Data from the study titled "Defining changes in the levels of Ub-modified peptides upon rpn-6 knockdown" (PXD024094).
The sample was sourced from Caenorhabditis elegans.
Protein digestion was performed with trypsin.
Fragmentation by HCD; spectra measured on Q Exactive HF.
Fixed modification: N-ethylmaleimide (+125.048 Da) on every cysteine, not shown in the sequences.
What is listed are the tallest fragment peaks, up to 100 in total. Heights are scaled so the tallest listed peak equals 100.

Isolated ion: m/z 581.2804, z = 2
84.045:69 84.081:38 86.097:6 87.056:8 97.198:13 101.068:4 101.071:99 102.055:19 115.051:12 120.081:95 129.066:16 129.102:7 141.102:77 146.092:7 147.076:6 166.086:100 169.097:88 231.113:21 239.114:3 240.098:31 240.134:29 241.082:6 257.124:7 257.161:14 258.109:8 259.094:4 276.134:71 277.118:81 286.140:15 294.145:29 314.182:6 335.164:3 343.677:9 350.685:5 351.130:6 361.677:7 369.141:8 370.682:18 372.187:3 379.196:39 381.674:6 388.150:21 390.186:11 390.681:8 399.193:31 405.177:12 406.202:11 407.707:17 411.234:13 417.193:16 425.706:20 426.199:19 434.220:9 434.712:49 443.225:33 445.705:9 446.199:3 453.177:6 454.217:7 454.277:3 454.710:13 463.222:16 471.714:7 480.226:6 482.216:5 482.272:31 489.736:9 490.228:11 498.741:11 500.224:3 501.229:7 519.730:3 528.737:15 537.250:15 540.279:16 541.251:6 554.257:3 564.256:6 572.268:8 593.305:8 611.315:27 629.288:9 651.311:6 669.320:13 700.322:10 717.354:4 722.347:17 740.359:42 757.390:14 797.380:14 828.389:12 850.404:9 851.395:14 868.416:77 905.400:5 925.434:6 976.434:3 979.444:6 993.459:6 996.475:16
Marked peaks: 166.086 [y1] | 294.145 [y2] | 993.459 [y7] | 169.097 [b2] | 240.134 [b3] | 482.272 [b4] | 611.315 [b5] | 740.359 [b6] | 370.682 [b6(2+)] | 868.416 [b7] | 434.712 [b7(2+)] | 996.475 [b8] | 498.741 [b8(2+)] | 276.134 [y2-18] | 277.118 [y2-17] | 405.177 [y3-17] | 905.400 [y6-17] | 976.434 [y7-17] | 537.250 [y8-17(2+)] | 593.305 [b5-18] | 722.347 [b6-18] | 361.677 [b6-18(2+)] | 850.404 [b7-18] | 851.395 [b7-17] | 425.706 [b7-18(2+)] | 426.199 [b7-17(2+)] | 979.444 [b8-17] | 489.736 [b8-18(2+)] | 490.228 [b8-17(2+)] | 141.102 [a2] | 454.277 [a4] | 240.098 [int EQ-18] | 241.082 [int EE-18] | 257.124 [int QQ] | 258.109 [int EQ] | 259.094 [int EE] | 314.182 [int AK[GG]] | 372.187 [int K[GG]E] | 411.234 [int PAK[GG]] | 443.225 [int AK[GG]E] | 501.229 [int K[GG]EE] | 540.279 [int PAK[GG]E] | 572.268 [int AK[GG]EE] | 629.288 [int K[GG]EEQ] | 669.320 [int PAK[GG]EE] | 797.380 [int PAK[GG]EEQ] | 84.045 [imm E-18] | 101.071 [imm Q] | 102.055 [imm E] | 120.081 [imm F]
Leading candidate: APAK[GG]EEQQF, 95%
PTMs: a diglycine remnant of ubiquitin on K4 | Formula: C50H76N14O18 | Monoisotopic mass: 1160.5462 Da | Matched intensity: 72% | Bond coverage: 7 of 8 | Protein match: Lysosome-Related Organelle protein (lro-1, Q23179) | Position in protein: 406-414 | Organism: Caenorhabditis elegans | Peptide ends: one end was not made by the enzyme